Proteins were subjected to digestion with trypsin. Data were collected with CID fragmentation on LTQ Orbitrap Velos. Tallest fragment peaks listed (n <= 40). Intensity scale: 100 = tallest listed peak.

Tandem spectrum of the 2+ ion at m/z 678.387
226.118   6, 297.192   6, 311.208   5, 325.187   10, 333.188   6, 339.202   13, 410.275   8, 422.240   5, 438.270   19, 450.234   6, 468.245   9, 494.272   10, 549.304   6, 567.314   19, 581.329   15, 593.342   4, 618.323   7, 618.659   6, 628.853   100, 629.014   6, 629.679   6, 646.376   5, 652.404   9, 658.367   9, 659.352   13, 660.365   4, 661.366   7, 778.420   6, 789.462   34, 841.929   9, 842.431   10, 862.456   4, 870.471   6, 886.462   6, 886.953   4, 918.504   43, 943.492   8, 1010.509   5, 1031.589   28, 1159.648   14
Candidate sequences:
1) VPGALELPFVASR - 0.99
Mods: none
Calculated mass: 1354.7609 Da
Matched intensity: 72%
Cleavages seen: 6 of 12
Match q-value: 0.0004
Neutral mass: 1354.759 Da
Order taken from the database: G3-A4, L7-V10, A11-R13
Peak identities:
226.118   6 (internal PGA), 297.192   6 (a(4)+), 311.208   5 (unassigned), 325.187   10 (b(4)+), 333.188   6 (y(3)+), 339.202   13 (internal PGAL), 410.275   8 (a(5)+), 422.240   5 (unassigned), 438.270   19 (b(5)+), 450.234   6 (unassigned), 468.245   9 (internal PGALE), 494.272   10 (unassigned), 549.304   6 (b(6)-H2O+), 567.314   19 (b(6)+), 581.329   15 (internal PGALEL), 593.342   4 (unassigned), 618.323   7 (unassigned), 618.659   6 (unassigned), 628.853   100 (y(12)++), 629.014   6 (unassigned), 629.679   6 (unassigned), 646.376   5 (unassigned), 652.404   9 (unassigned), 658.367   9 (y(6)-H2O+), 659.352   13 (y(6)-NH3+), 660.365   4 (unassigned), 661.366   7 (unassigned), 778.420   6 (unassigned), 789.462   34 (y(7)+), 841.929   9 (unassigned), 842.431   10 (unassigned), 862.456   4 (unassigned), 870.471   6 (unassigned), 886.462   6 (unassigned), 886.953   4 (unassigned), 918.504   43 (y(8)+), 943.492   8 (unassigned), 1010.509   5 (unassigned), 1031.589   28 (y(9)+), 1159.648   14 (y(11)+)